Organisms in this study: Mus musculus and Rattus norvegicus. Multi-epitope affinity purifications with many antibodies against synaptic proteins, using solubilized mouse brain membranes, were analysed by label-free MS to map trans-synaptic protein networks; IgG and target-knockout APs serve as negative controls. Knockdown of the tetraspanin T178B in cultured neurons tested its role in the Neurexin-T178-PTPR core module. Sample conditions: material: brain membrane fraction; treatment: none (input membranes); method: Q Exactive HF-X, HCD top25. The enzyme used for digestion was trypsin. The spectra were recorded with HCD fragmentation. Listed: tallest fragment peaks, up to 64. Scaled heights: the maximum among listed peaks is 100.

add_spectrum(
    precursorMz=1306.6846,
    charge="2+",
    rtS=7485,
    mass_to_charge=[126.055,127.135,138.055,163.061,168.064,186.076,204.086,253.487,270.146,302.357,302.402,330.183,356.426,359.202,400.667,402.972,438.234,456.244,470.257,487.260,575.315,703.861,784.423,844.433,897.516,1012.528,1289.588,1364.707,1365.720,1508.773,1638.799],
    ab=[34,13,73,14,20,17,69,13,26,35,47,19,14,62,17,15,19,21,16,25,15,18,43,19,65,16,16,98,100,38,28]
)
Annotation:
  359.20 y3
  487.26 y4
  784.42 y7
  897.52 y8
  1012.53 y9
  1364.71 y13
  1508.77 y15
  270.15 b3-H2O
  844.43 b9-H2O
  1365.72 y13 13C
Best match: STVFLSVGAIEGSPPSADLPSLQPSR [fairly high, 90%]
Formula: C115H186N30O39 | Calculated monoisotopic mass: 2611.3493 Da | Precursor mass error: +2.0 ppm | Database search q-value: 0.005 | Measured neutral mass: 2611.355 Da | Order not shown by the fragments: S1-E11, G12-S13, P14-A17, P20-L22, P24-R26